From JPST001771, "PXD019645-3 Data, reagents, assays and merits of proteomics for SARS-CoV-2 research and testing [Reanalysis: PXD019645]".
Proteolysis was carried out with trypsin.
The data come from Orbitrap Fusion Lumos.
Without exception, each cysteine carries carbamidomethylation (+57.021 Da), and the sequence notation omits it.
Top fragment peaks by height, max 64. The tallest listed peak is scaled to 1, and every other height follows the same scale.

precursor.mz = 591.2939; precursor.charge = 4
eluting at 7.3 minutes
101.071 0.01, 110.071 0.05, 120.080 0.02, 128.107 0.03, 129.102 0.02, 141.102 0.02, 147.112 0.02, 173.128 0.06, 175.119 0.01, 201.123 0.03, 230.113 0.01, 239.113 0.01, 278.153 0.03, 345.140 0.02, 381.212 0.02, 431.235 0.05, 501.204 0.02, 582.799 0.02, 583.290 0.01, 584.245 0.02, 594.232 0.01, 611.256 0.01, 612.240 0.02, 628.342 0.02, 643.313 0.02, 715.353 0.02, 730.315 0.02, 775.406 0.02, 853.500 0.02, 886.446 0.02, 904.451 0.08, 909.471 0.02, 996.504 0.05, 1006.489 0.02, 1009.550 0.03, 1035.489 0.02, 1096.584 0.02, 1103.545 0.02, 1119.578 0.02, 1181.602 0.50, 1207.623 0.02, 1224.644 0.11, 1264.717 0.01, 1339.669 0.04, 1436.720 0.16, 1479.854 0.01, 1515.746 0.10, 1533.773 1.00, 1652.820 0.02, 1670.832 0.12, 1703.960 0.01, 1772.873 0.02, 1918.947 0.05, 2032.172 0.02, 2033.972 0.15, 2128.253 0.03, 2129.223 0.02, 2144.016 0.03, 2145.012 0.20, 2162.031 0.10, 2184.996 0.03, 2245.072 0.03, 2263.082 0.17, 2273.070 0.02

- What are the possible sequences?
  VTQDFTHPPDQSPLRPDAANR
Conf.: 0.99

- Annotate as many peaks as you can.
  101.071 -> imm(Q) | 110.071 -> imm(H) | 120.080 -> imm(F) | 173.128 -> a2 | 175.119 -> y1 | 201.123 -> b2 | 230.113 -> internal-TQ | 239.113 -> internal-TH | 345.140 -> internal-TQD | 431.235 -> y4 | 501.204 -> internal-DFTH | 643.313 -> y6 | 886.446 -> y16²⁺ | 1009.550 -> y9 | 1096.584 -> y10 | 1207.623 -> y11-NH3 | 1224.644 -> y11 | 1339.669 -> y12 | 1436.720 -> y13 | 1533.773 -> y14 | 1652.820 -> y15-H2O | 1670.832 -> y15 | 1918.947 -> y17 | 2033.972 -> y18 | 2144.016 -> y19-H2O | 2145.012 -> y19-NH3 | 2162.031 -> y19 | 2245.072 -> y20-H2O | 2263.082 -> y20
Probable second peptide in the scan: RADTLAFEMK [z=2] - 147.112 -> y1 | 278.153 -> y2 | 628.342 -> b6 | 775.406 -> b7 | 904.451 -> b8 | 1035.489 -> b9